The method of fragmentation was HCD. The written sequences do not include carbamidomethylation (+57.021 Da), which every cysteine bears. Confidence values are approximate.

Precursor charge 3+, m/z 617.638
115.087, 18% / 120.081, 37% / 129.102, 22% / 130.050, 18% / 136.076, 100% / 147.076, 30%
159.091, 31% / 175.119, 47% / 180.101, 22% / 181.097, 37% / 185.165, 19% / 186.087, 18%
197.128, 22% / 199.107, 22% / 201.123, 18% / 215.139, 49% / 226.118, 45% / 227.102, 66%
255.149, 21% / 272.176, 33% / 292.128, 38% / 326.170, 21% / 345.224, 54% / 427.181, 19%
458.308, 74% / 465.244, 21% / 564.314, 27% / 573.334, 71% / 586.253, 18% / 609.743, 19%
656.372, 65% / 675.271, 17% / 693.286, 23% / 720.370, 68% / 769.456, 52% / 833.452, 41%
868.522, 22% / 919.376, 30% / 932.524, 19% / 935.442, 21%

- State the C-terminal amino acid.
  Arginine, written R.

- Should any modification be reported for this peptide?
  Yes. To report: oxidation on M11.

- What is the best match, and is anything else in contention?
  YQGQDTPEVLM[Oxidation]DIGLR
How sure: 0.99
Alternative assignments: none found

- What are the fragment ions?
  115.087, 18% [?] / 120.081, 37% [?] / 129.102, 22% [?] / 130.050, 18% [?] / 136.076, 100% [imm(Y)] / 147.076, 30% [?]
159.091, 31% [?] / 175.119, 47% [y_1] / 180.101, 22% [?] / 181.097, 37% [internal TP-H2O] / 185.165, 19% [?] / 186.087, 18% [internal QG]
197.128, 22% [?] / 199.107, 22% [internal TP] / 201.123, 18% [?] / 215.139, 49% [?] / 226.118, 45% [?] / 227.102, 66% [internal PE]
255.149, 21% [?] / 272.176, 33% [?] / 292.128, 38% [b_2] / 326.170, 21% [internal PEV] / 345.224, 54% [y_3] / 427.181, 19% [?]
458.308, 74% [y_4] / 465.244, 21% [?] / 564.314, 27% [?] / 573.334, 71% [y_5] / 586.253, 18% [?] / 609.743, 19% [?]
656.372, 65% [y_6-CH4SO] / 675.271, 17% [b_6-H2O] / 693.286, 23% [b_6] / 720.370, 68% [y_6] / 769.456, 52% [y_7-CH4SO] / 833.452, 41% [y_7]
868.522, 22% [y_8-CH4SO] / 919.376, 30% [b_8] / 932.524, 19% [y_8] / 935.442, 21% [?]

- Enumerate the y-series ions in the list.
  y1, y3, y4, y5, y6, y7 and y8.

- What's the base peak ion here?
  The signal at m/z 136.076 corresponds to imm(Y), namely the immonium ion of tyrosine.

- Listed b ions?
  b2, b6 and b8.

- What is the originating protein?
  Tyrosine-protein kinase receptor UFO (AXL, P30530), residues 371 to 386.